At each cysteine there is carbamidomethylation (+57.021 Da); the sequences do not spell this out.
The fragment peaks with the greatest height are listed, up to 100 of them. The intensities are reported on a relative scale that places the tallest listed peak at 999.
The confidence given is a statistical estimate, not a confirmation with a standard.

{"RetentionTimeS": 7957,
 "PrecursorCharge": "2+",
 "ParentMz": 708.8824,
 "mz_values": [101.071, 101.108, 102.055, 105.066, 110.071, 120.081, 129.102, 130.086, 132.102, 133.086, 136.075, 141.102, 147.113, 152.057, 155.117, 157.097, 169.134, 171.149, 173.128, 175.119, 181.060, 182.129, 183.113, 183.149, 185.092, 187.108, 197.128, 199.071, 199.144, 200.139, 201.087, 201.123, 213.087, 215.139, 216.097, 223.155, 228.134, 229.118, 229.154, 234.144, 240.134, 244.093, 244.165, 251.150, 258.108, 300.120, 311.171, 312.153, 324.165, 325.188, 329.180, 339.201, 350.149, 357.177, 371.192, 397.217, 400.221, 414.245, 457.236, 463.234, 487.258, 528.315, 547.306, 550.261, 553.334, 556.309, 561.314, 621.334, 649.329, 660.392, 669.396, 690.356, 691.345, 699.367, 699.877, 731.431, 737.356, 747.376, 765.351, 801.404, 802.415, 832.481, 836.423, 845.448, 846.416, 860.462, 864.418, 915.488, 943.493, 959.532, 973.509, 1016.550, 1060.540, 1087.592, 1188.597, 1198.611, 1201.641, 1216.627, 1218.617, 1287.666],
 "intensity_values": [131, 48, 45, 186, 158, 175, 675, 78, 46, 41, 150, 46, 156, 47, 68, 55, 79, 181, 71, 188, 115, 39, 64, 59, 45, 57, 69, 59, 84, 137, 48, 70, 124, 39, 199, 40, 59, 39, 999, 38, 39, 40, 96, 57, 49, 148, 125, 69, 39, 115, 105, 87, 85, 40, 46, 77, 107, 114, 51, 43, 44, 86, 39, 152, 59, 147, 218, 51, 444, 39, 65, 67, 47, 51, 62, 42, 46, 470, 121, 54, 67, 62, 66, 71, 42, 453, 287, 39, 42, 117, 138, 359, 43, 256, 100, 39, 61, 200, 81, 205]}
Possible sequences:
* VVEEQTALLEASK 90%
Mods: none
Elemental formula: C61H105N15O23
Calculated monoisotopic mass: 1415.7508 Da
Share of listed intensity explained: 15%
Bonds covered: 7 of 12
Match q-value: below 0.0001
Residues whose order the peaks leave open: E3-Q5, L9-A11
Explained peaks: 147.113 (y1); 234.144 (y2); 547.306 (y5); 660.392 (y6); 731.431 (y7); 832.481 (y8); 1218.617 (y11); 199.144 (b2); 129.102 (y1-H2O); 130.086 (y1-NH3); 171.149 (a2); 699.877 (prec-H2O^2); 101.071 (Imm-Q); 101.108 (Imm-K); 102.055 (Imm-E)

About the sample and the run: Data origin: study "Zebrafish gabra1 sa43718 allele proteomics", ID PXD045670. Organism of origin: Danio rerio. The sample: material: whole brain homogenate. The peptides come from proteins digested with trypsin. Spectra from Q Exactive.